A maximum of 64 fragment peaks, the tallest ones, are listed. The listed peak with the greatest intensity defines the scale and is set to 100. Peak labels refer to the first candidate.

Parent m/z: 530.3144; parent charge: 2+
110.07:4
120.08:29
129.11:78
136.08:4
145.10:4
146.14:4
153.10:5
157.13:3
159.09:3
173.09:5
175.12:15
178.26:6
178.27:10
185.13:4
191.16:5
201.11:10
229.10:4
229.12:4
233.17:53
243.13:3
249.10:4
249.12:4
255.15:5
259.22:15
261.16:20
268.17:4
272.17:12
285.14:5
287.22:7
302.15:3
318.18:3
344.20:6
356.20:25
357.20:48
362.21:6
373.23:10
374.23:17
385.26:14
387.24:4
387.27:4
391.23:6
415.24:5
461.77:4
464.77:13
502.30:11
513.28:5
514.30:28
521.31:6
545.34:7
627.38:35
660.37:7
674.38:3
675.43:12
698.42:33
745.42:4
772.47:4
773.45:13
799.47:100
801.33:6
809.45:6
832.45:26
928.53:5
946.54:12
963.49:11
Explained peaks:
175.12,y1 +R
272.17,y2 +P
385.26,y3 +I
514.30,y4 +E
627.38,y5 +L
698.42,y6 +A
799.47,y7 +T
946.54,y8 +F
261.16,b2 +LF
362.21,b3 +T
255.15,y2-NH3
391.23,y7-H2O^2
928.53,y8-H2O
464.77,y8-H2O^2
344.20,b3-H2O
415.24,b4-H2O
233.17,a2
521.31,prec-H2O^2
145.10,int(TA-CO)
157.13,int(AL-CO)
173.09,int(TA)
185.13,int(AL)
243.13,int(LE)
249.12,int(FT)
120.08,F immonium
Peptide call: LFTALEIPR
Est. probability: 0.99
Calculated monoisotopic mass: 1058.6124 Da
Explained intensity: 51%
Cleavages seen: 8 of 8
Protein: RNA 2',3'-cyclic phosphodiesterase (ligT, Q2K3A5)
Location: 4-12

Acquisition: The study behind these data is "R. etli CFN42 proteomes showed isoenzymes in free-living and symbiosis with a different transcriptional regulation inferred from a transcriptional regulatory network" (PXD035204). The sample was prepared from Rhizobium etli CFN 42. Conditions of this sample: strain: CFN42; material: free-living cells; setting: free-living culture; time: 6 h growth; medium: minimal medium with ammonium chloride and succinate. The peptides result from digestion with trypsin. Fragmentation by HCD; spectra measured on LTQ.